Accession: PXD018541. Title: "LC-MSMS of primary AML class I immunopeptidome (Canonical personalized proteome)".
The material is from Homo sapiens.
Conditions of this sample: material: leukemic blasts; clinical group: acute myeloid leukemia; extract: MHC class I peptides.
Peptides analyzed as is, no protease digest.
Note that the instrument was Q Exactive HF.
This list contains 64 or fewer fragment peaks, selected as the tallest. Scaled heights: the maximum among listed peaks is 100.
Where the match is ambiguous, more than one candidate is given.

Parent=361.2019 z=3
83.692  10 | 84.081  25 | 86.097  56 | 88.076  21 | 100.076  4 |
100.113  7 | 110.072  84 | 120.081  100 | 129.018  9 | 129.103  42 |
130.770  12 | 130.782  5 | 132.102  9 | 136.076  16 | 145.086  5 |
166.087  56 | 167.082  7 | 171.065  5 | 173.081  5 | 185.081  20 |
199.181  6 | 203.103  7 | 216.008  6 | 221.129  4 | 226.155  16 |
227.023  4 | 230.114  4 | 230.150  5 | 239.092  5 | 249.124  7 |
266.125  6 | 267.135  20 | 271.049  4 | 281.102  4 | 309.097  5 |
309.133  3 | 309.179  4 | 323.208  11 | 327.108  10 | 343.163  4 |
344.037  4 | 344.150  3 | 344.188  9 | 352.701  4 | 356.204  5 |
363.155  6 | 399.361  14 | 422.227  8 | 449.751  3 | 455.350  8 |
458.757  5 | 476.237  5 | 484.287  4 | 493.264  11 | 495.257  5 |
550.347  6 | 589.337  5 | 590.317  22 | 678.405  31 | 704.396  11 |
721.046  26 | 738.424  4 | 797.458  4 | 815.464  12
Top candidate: HQRAPPKTF
Assignment confidence: confident
Other contenders: none close
Modifications: none
Formula: C49H76N16O12
Precursor error: +0.9 ppm
Intensity explained: 50%
Protein: DNA topoisomerase 1 (TOP1, P11387)
Organism: Homo sapiens
Stretches of unproven order: H1-Q2
Fragment matches:
83.692  10 none | 84.081  25 immonium K-NH3 | 86.097  56 none | 88.076  21 none | 100.076  4 none |
100.113  7 none | 110.072  84 immonium H | 120.081  100 immonium F | 129.018  9 none | 129.103  42 none |
130.770  12 none | 130.782  5 none | 132.102  9 none | 136.076  16 none | 145.086  5 none |
166.087  56 y1 | 167.082  7 none | 171.065  5 none | 173.081  5 none | 185.081  20 none |
199.181  6 none | 203.103  7 b3-NH3^2+ | 216.008  6 none | 221.129  4 none | 226.155  16 PK internal |
227.023  4 none | 230.114  4 none | 230.150  5 KT internal | 239.092  5 none | 249.124  7 y2-H2O |
266.125  6 b2 | 267.135  20 y2 | 271.049  4 none | 281.102  4 none | 309.097  5 none |
309.133  3 none | 309.179  4 none | 323.208  11 PPK internal | 327.108  10 none | 343.163  4 none |
344.037  4 none | 344.150  3 none | 344.188  9 b6^2+ | 352.701  4 none | 356.204  5 QRA internal |
363.155  6 none | 399.361  14 none | 422.227  8 b3 | 449.751  3 b8-H2O^2+ | 455.350  8 none |
458.757  5 b8^2+ | 476.237  5 b4-NH3 | 484.287  4 none | 493.264  11 b4 | 495.257  5 none |
550.347  6 none | 589.337  5 y5 | 590.317  22 b5 | 678.405  31 none | 704.396  11 none |
721.046  26 none | 738.424  4 none | 797.458  4 b7-H2O | 815.464  12 b7